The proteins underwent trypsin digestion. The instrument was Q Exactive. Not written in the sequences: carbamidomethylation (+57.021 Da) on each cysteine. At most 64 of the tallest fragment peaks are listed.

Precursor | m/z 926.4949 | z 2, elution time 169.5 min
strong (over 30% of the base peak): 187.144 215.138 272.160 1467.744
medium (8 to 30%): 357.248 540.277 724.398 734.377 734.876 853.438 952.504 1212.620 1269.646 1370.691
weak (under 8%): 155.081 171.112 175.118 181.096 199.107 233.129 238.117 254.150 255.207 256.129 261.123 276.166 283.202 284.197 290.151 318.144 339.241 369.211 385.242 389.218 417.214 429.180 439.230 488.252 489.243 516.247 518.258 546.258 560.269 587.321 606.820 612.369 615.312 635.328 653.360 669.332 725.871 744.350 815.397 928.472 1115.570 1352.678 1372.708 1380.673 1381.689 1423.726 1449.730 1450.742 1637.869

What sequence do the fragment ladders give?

From precursor m/z 926.4949 and charge 2+, the neutral mass comes to 1850.975 Da.

Take water plus a proton (19.018) as the start and read the y series from the C-terminus:
y1 175.118: +156.100 = R
y2 276.166: +101.048 = T
y3 439.230: +163.064 = Y
y4 540.277: +101.047 = T
y5 653.360: +113.083 = L/I
y6 724.398: +71.038 = A
y7 853.438: +129.040 = E
y8 952.504: +99.066 = V
y9 1115.570: +163.066 = Y
y10 1212.620: +97.050 = P
y11 1269.646: +57.026 = G
y12 1370.691: +101.045 = T
y13 1467.744: +97.053 = P
The gap from the last y ion to the whole peptide (MH+) is 384.24, which corresponds to a gap of unknown composition

b ions, from the N-terminus, starting at a proton (1.007):
b2 215.138: +214.131 = perhaps L/I + T (order unknown)
b3 272.160: +57.022 = G
b4 385.242: +113.082 = L/I

The steps fix [214.131]GLPTGPYVEALTYTR, where a mass stands for residues that they leave open. Leu and Ile weigh the same, so both are written L.

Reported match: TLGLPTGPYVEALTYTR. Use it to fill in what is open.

- TL: calculated 214.132, observed 214.131
Peptide mass: 1850.978 Da (calculated).

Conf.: confident
Peak labels:
155.081 → internal GP
171.112 → internal LG
175.118 → y1
181.096 → internal PT-H2O
187.144 → a2
199.107 → internal PT
215.138 → b2
233.129 → internal PY-CO
238.117 → internal PTG-H2O
254.150 → b3-H2O
256.129 → internal PTG
261.123 → internal PY
272.160 → b3
276.166 → y2
284.197 → internal LGL
318.144 → internal GPY
357.248 → a4
369.211 → internal GLPT
385.242 → b4
417.214 → internal GPYV
439.230 → y3
516.247 → internal PTGPY
540.277 → y4
560.269 → internal PYVEA
606.820 → y10 2+
615.312 → internal PTGPYV
635.328 → y11 2+
653.360 → y5
724.398 → y6
725.871 → y13-NH3 2+
734.377 → y13 2+
734.876 → y13 2+ isotope
853.438 → y7
952.504 → y8
1115.570 → y9
1212.620 → y10
1269.646 → y11
1352.678 → y12-H2O
1370.691 → y12
1449.730 → y13-H2O
1450.742 → y13-H2O isotope
1467.744 → y13